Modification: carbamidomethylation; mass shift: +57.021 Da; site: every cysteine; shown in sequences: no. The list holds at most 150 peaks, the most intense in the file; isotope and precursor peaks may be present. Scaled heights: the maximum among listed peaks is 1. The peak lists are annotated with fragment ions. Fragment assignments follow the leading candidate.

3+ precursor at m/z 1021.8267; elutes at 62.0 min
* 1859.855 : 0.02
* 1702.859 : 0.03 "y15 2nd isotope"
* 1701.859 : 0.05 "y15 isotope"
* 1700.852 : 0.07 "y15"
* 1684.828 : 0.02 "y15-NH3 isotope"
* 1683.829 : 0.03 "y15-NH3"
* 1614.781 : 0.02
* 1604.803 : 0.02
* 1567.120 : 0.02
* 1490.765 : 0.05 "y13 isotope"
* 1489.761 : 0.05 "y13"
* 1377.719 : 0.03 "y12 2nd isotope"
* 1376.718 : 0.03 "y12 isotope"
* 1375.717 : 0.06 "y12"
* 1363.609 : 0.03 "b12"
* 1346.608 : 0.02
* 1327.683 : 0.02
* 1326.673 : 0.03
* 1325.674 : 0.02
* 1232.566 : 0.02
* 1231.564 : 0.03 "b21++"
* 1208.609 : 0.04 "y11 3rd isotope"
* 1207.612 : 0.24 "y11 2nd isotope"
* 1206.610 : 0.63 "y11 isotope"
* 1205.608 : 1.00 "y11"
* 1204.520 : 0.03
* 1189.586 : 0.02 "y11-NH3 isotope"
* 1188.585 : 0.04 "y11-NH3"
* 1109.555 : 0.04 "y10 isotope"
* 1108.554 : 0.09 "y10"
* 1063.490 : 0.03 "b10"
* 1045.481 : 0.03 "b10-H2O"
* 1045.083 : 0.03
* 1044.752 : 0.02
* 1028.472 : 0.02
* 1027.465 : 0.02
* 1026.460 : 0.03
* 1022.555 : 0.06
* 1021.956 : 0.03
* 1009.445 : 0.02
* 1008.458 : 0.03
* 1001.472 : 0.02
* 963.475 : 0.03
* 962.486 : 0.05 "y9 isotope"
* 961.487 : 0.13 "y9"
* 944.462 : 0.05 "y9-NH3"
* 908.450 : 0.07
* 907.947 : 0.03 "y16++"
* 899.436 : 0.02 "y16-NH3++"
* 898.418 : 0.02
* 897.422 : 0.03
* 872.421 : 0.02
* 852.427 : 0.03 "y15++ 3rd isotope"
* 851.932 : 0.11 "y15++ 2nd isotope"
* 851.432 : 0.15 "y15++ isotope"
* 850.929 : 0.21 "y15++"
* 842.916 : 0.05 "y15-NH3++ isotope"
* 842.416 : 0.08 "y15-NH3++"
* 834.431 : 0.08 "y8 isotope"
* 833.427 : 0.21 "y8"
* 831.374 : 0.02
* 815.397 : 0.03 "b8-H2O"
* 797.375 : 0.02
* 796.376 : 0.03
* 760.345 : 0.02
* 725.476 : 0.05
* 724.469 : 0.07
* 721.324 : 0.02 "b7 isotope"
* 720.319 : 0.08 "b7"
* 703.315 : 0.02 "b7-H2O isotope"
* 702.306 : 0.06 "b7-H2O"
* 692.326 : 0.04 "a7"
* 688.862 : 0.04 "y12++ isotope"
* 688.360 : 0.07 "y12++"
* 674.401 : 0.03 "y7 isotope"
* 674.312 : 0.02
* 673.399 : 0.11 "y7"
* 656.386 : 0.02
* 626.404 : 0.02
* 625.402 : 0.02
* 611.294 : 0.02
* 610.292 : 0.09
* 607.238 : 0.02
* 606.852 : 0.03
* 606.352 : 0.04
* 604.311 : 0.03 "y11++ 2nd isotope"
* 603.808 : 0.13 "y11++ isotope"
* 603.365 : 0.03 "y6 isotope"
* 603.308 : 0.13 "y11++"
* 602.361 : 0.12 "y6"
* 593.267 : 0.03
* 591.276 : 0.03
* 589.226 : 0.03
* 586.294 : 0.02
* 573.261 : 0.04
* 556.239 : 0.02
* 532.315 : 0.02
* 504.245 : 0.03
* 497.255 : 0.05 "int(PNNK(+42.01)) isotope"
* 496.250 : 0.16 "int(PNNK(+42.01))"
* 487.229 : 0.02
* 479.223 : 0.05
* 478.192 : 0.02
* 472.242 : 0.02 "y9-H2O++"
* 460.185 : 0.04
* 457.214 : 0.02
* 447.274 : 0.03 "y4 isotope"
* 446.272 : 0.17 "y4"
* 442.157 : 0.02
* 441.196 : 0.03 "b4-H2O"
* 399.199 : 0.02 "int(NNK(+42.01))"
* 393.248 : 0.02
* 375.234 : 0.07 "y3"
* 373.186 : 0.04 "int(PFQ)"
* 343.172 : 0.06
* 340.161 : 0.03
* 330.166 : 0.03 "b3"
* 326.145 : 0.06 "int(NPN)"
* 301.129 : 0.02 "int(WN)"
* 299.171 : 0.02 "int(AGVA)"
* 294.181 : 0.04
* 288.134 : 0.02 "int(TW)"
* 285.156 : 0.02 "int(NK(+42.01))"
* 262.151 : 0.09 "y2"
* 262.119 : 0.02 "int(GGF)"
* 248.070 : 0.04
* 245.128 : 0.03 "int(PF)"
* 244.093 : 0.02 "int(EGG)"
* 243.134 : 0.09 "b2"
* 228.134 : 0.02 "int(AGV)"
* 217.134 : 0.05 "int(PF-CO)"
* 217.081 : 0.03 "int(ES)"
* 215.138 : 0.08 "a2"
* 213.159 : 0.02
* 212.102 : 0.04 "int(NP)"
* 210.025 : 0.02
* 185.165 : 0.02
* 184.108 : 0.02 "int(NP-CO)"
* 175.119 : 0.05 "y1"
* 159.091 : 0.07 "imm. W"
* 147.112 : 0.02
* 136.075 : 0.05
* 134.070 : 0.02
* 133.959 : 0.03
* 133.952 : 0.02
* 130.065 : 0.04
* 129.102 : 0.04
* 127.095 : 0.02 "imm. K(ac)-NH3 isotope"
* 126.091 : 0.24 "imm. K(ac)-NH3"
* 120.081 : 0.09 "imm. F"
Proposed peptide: IESEGGFIETWNPNNK(+42.01)PFQCAGVALSR (prob. 0.90)
Modified residues: acetylation on K16 | Elemental formula: C135H203N37O43S | Precursor error: +0.9 ppm | Cleavages seen: 18 of 26 | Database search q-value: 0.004 | Residues the ladder does not order: I1-E2, E4-F7, I8-T10, P13-N14, G22-V23

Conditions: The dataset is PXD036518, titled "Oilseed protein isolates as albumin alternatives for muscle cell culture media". Recorded for this sample: organism: Glycine max; material: soybean protein isolate; extract: alkaline extraction, acid precipitation, soluble at pH 7.2, ultrafiltration 3 kDa. For digestion, trypsin was used. Tandem mass spectra were obtained on Orbitrap Exploris 480 by means of HCD fragmentation.